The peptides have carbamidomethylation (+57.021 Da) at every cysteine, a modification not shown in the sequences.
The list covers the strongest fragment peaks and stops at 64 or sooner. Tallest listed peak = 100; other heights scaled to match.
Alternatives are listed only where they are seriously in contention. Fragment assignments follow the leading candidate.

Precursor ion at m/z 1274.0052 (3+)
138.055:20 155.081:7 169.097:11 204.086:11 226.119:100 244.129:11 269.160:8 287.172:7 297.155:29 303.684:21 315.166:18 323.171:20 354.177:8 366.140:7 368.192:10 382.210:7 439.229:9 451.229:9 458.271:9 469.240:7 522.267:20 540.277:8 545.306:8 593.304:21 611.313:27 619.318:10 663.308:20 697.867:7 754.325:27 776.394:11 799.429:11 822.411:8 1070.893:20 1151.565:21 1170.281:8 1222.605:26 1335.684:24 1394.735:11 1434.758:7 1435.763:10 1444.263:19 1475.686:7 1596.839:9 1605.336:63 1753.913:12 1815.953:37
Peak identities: 458.271: y4 | 545.306: y5 | 822.411: y7 | 1151.565: y10 | 1222.605: y11 | 1335.684: y12 | 1434.758: y13 | 1815.953: y17 | 1444.263: y26^2 | 1605.336: y29^2 | 244.129: b3 | 315.166: b4 | 540.277: b7 | 611.313: b8 | 1596.839: y29-NH3^2 | 155.081: b2-H2O | 226.119: b3-H2O | 297.155: b4-H2O | 522.267: b7-H2O | 593.304: b8-H2O | 287.172: a4 | 169.097: AP internal | 323.171: PPQ internal | 354.177: QPQ internal | 382.210: LPNG internal | 451.229: PQPQ internal | 663.308: PPQPQD internal | 1435.763: y13 iso1
Peptide call: ATAAPAGAPPQPQDLEFTKLPNGLVIASLENYSPVSR (confidence 0.90)
Molecular formula: C171H271N45O54 | Calculated monoisotopic mass: 3818.9843 Da | Mass error: +2.5 ppm | Explained intensity: 72% | Organism: Homo sapiens | Neutral mass: 3818.994 Da

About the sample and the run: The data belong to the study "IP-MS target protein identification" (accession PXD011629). Recorded for this sample: material: SDS-PAGE gel band of immunoprecipitate; treatment: immunoprecipitation with monoclonal antibody; extract: antibody pull-down, in-gel digest. Proteins were cut into peptides with trypsin. Tandem mass spectra were obtained by HCD.